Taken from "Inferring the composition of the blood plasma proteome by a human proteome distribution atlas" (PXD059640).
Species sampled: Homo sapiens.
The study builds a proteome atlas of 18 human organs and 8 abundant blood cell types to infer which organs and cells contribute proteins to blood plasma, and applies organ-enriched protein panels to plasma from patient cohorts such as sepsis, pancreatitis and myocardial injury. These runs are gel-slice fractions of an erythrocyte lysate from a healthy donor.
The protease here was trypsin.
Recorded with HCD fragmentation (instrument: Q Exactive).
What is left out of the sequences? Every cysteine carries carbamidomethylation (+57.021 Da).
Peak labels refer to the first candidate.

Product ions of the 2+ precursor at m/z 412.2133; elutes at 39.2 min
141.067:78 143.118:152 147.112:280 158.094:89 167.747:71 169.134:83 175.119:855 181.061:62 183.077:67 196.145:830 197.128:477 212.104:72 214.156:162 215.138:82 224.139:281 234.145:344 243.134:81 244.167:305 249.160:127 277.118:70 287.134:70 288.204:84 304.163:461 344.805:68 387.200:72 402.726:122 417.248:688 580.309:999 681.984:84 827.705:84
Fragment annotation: none made
Assignment: no confident match
Neutral mass: 822.412 Da